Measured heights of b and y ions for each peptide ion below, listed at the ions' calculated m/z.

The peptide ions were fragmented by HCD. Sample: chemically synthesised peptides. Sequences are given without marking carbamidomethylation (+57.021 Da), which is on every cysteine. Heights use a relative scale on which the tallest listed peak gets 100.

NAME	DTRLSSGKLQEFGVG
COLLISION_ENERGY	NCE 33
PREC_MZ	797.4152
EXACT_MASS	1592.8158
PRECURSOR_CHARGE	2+
     m/z (Th) Intensity (%)         label
=========================================
      175.108            44            y2
      217.082            14            b2
      232.129            17            y3
      373.183            48            b3
      379.198            35            y4
      423.227            10          b8++
      479.769            29          b9++
      486.267            45            b4
      543.799            44         b10++
      573.299            65            b5
      608.320            50         b11++
      660.331            49            b6
      681.854            40         b12++
      689.378            20         y13++
      710.365            37         b13++
      717.353            80            b7
      739.902            81         y14++
      759.899            36         b14++
      845.448           100            b8
      958.532            58            b9
     1086.590            46           b10
     1215.633            36           b11
//

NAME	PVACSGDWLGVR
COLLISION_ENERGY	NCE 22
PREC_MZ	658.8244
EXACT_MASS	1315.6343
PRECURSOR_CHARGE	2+
     m/z (Th) Intensity (%)         label
=========================================
      175.119             6            y1
      197.128            43            b2
      268.166            22            b3
      274.187             2            y2
      331.209            11            y3
      428.196            11            b4
      444.293             4            y4
      515.228             7            b5
      525.245             4          y9++
      560.764            11         y10++
      610.298             6         y11++
      630.372            17            y5
      687.277            11            b7
      745.399             3            y6
      802.421            14            y7
      873.356             2            b8
      889.453            26            y8
      986.440             6            b9
     1049.483            29            y9
     1120.520           100           y10
     1142.530             4           b11
     1219.589             9           y11
//

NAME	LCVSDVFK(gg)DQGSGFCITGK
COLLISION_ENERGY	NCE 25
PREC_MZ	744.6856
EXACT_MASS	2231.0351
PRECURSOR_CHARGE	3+
     m/z (Th) Intensity (%)         label
=========================================
      147.113            11            y1
      204.134            15            y2
      274.122           100            b2
      305.182            31            y3
      373.190            17            b3
      418.266             7            y4
      578.297            16            y5
      674.318            12            b6
      706.335            29         y12++
      725.365             8            y6
      779.870            31         y13++
      782.387            21            y7
      821.386             9            b7
      829.404            18         y14++
      869.419            22            y8
      886.917            12         y15++
      926.440            55            y9
      930.433            69         y16++
      979.967            89         y17++
     1054.499            17           y10
     1059.983            17         y18++
     1063.524             8            b8
     1169.526            33           y11
     1411.663             6           y12
//

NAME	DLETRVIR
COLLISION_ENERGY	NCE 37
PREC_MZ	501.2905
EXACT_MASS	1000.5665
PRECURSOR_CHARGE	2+
     m/z (Th) Intensity (%)         label
=========================================
      175.119            65            y1
      229.118            27            b2
      272.190             3          y4++
      288.203            10            y2
      322.714            88          y5++
      358.161             4            b3
      387.271            13            y3
      443.777           100          y7++
      615.310            10            b5
      644.420             1            y5
      714.378             6            b6
      827.462             5            b7
//

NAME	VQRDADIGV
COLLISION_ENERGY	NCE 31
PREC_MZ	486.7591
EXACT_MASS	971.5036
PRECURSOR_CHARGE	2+
     m/z (Th) Intensity (%)         label
=========================================
      118.086            14            y1
      175.108            27            y2
      228.134             2            b2
      288.192             1            y3
      343.167             9          b6++
      499.262             2            b4
      570.299             2            b5
      685.326           100            b6
      745.384             4            y7
      798.410            18            b7
      855.432            20            b8
      873.442             3            y8
//

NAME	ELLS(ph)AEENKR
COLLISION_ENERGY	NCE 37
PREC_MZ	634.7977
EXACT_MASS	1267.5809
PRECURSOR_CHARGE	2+
     m/z (Th) Intensity (%)         label
=========================================
      175.119            62            y1
      243.134            54            b2
      303.214            17            y2
      338.175             6          y5++
      373.693             4          y6++
      417.257            38            y3
      546.299            77            y4
      675.342           100            y5
      746.379            49            y6
      913.378            10            y7
//

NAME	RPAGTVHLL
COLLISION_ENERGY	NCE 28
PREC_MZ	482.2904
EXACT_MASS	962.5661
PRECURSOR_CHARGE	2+
     m/z (Th) Intensity (%)         label
=========================================
      132.102             1            y1
      245.186             8            y2
      360.201           100          b7++
      382.245             4            y3
      416.743            29          b8++
      483.267             2            b5
      582.336            34            b6
      719.395            20            b7
      807.472             1            y8
//

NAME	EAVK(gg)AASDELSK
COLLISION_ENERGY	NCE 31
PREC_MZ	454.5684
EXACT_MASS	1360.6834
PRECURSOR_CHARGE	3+
     m/z (Th) Intensity (%)         label
=========================================
      147.113            13            y1
      201.087            11            b2
      234.145            34            y2
      339.669             4          y6++
      347.229            20            y3
      476.271            25            y4
      531.775            13          y9++
      581.309             7         y10++
      591.298            34            y5
      678.330           100            y6
      749.368            42            y7
      820.405            30            y8
//

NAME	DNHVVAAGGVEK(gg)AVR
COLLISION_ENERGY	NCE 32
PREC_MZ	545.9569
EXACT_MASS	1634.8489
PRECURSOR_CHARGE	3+
     m/z (Th) Intensity (%)         label
=========================================
      175.119            41            y1
      230.077             2            b2
      274.187            28            y2
      294.185             6          y4++
      318.659             3          b6++
      345.224            55            y3
      354.177             6          b7++
      358.706             8          y5++
      367.136            60            b3
      382.688             7          b8++
      408.240            13          y6++
      411.199             4          b9++
      436.751             7          y7++
      465.262             7          y8++
      466.204            51            b4
      500.780             4          y9++
      536.299             4         y10++
      565.273            42            b5
      585.833             2         y11++
      587.362            64            y4
      636.310            36            b6
      707.347            20            b7
      716.405           100            y5
      764.369             9            b8
      815.473            11            y6
      821.390            45            b9
      872.495            11            y7
      920.458             8           b10
      929.516            18            y8
     1000.553             6            y9
     1049.501             3           b11
     1071.591             4           y10
//

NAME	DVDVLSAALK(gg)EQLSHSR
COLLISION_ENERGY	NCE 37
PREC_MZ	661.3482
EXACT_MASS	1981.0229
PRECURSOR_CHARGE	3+
     m/z (Th) Intensity (%)         label
=========================================
      175.119            10            y1
      215.103            81            b2
      262.151            18            y2
      330.130           100            b3
      399.210            20            y3
      429.198            13            b4
      486.242            49            y4
      549.786            19          y8++
      599.326            26            y5
      606.328            17          y9++
      641.847            17         y10++
      677.365            10         y11++
      692.359             4         b12++
      700.351             2            b7
      720.881            19         y12++
      727.385            34            y6
      748.901             2         b13++
      777.423            11         y13++
      826.958             1         y14++
      856.427            67            y7
      884.472             3            b9
     1098.565            48            y8
     1211.649            24            y9
     1282.686            20           y10
     1353.723             9           y11
     1440.755            12           y12
     1553.839             1           y13
//

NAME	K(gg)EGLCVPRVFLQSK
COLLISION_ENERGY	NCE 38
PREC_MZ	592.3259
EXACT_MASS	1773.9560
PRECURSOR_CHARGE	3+
     m/z (Th) Intensity (%)         label
=========================================
      147.113            43            y1
      234.145            84            y2
      362.203            13            y3
      372.188            18            b2
      429.209             6            b3
      439.266             2          y7++
      475.287            11            y4
      487.793            15          y8++
      527.777             3          b8++
      537.327             8          y9++
      577.311             6          b9++
      617.342            28         y10++
      622.356            12            y5
      650.845             8         b10++
      673.884            10         y11++
      702.395           100         y12++
      707.387             6         b11++
      721.424             6            y6
      766.916            50         y13++
      974.578            83            y8
     1073.647            20            y9
     1153.615             7            b9
     1233.677            20           y10
     1300.683             8           b10
     1403.783             7           y12
//

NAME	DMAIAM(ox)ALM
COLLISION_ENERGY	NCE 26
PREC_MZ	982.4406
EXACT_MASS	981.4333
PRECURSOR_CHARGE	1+
     m/z (Th) Intensity (%)         label
=========================================
      247.075             6            b2
      263.142             2            y2
      318.112            20            b3
      431.196            14            b4
      481.215            17            y4
      502.233            25            b5
      552.252            16            y5
      649.268            48            b6
      665.336             5            y6
      720.305           100            b7
      736.373             4            y7
      833.390            41            b8
//